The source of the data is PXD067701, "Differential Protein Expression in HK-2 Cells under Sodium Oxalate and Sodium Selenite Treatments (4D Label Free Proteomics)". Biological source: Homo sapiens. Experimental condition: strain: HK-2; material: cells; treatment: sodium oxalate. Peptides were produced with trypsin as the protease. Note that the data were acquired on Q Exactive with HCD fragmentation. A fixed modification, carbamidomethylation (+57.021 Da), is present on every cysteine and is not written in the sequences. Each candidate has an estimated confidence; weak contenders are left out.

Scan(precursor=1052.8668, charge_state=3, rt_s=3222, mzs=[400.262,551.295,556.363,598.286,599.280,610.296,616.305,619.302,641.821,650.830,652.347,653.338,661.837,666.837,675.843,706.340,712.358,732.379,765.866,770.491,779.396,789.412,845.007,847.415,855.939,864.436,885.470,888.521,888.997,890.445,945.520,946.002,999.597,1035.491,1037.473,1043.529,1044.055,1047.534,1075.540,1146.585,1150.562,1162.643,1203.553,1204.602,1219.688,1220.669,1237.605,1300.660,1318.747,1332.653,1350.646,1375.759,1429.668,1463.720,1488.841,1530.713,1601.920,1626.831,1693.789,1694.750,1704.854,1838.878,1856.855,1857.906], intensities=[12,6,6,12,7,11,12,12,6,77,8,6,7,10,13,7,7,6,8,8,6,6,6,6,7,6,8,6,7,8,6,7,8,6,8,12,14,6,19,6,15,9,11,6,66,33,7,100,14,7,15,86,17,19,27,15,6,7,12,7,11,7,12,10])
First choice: LSGVQDGHQDISLLYTEPGAGQTHTAASFR, high
Mods: none | Calculated monoisotopic mass: 3155.5272 Da | Precursor mass error: +16.3 ppm | Share of listed intensity explained: 49% | Backbone bonds with an ion: 14 of 29 | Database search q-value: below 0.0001 | Source protein: Collagen alpha-1(XVIII) chain (COL18A1, P39060) | Residues: 540-569 | Precursor neutral mass: 3155.579 Da | Order taken from the database: L1-D10, P18-G19, G21-Q22, A26-R30
Ions assigned: 551.295 (y5); 652.347 (y6); 789.412 (y7); 890.445 (y8); 1075.540 (y10); 1146.585 (y11); 1300.660 (y13); 650.830 (y13^2); 1429.668 (y14); 1530.713 (y15); 765.866 (y15^2); 1693.789 (y16); 847.415 (y16^2); 1037.473 (b10); 1150.562 (b11); 1237.605 (b12); 619.302 (b12^2); 1350.646 (b13); 675.843 (b13^2); 1463.720 (b14); 732.379 (b14^2); 1626.831 (b15); 864.436 (b16^2); 641.821 (y13-H2O^2); 706.340 (y14-H2O^2); 610.296 (b12-H2O^2); 1332.653 (b13-H2O); 666.837 (b13-H2O^2); 855.939 (b16-NH3^2); 1838.878 (b17-H2O)